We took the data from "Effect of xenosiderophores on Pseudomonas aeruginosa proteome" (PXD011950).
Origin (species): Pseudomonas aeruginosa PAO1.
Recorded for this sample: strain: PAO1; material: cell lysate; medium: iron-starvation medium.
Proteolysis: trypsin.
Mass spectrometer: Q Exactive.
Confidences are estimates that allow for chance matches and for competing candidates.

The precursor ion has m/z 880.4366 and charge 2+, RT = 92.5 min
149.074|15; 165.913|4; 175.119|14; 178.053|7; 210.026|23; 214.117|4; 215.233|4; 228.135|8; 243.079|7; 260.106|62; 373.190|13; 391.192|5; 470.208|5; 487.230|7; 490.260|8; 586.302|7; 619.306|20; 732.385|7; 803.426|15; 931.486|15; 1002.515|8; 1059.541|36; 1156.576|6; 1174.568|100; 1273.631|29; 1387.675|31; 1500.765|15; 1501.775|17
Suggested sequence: MQLNVN(deam)GAQAIEVSER - 0.99
Mods: deamidation on N6 | Intensity explained: 89% | Bond coverage: 13 of 15 | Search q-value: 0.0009 | From protein: Large ribosomal subunit protein uL4 (rplD, Q9HWD6) | Protein positions: 1-16
Explained peaks: 175.119 (y1); 391.192 (y3); 490.260 (y4); 619.306 (y5); 732.385 (y6); 803.426 (y7); 931.486 (y8); 1002.515 (y9); 1059.541 (y10); 1174.568 (y11); 1273.631 (y12); 1387.675 (y13); 1500.765 (y14); 260.106 (b2); 373.190 (b3); 487.230 (b4); 586.302 (b5); 1156.576 (y11-18); 243.079 (b2-17); 470.208 (b4-17); 214.117 (internal NV); 228.135 (internal LN); 1501.775 (y14 M+1)